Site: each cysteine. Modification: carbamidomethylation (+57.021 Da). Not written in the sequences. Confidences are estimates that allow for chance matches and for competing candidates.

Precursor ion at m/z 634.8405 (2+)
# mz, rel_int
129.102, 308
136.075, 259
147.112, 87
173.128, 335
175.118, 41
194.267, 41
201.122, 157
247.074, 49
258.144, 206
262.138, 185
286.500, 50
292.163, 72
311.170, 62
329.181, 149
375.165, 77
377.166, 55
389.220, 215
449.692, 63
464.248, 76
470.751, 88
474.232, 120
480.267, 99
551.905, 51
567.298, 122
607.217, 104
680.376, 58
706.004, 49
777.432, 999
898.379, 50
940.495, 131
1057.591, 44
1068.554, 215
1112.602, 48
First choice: TVGAYPLSPAHR - near certain
Modified residues: none
Formula: C57H89N17O16
Calculated mass: 1267.6673 Da
Error: -0.7 ppm
Cleavages seen: 8 of 11
Observed mass: 1267.666 Da
Ion assignments:
Imm-Y: 136.08
a2: 173.13
y1: 175.12
b2: 201.12
b3: 258.14
b4-H2O: 311.17
b4: 329.18
y7²⁺: 389.22
y8²⁺: 470.75
b5-H2O: 474.23
y4: 480.27
y5: 567.30
y6: 680.38
y7: 777.43
y8: 940.50
y10: 1068.55

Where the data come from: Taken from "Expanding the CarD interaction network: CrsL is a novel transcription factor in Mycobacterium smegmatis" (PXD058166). Taxonomy: Mycolicibacterium smegmatis. Sample conditions: material: cells; genotype: CarD-FLAG; treatment: anhydrotetracycline induction; dose: 1 ng/mL anhydrotetracycline; time: exponential phase (6 h); medium: Middlebrook 7H9 with 0.2% glycerol and 0.05% Tween 80; extract: anti-FLAG immunoprecipitation eluate. The peptides result from digestion with trypsin. Mass spectrometer: Orbitrap Fusion Lumos. Fragmentation method: HCD.